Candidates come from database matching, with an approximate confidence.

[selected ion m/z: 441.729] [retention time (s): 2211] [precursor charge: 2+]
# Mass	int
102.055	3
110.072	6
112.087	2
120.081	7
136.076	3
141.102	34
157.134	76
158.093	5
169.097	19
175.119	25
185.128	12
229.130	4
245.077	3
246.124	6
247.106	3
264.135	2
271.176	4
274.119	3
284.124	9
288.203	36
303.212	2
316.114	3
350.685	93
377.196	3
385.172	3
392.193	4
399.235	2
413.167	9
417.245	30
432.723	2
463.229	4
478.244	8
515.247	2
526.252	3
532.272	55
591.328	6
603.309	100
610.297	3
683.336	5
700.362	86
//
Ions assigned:
* 175.119 = y1
* 377.196 = y3
* 478.244 = y4
* 591.328 = y5
* 158.093 = y1-NH3
* 274.119 = b2-H2O
* 264.135 = a2
* 432.723 = prec-H2O++
* 112.087 = Imm-R-NH3
* 136.076 = Imm-Y
Suggested sequence: QYITAMR
Assignment confidence: 0.90
Modified residues: none; Bonds covered: 4 of 6; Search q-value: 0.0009

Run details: enzyme=trypsin. The peptide ions were fragmented by HCD; the mass spectrometer was Q Exactive HF.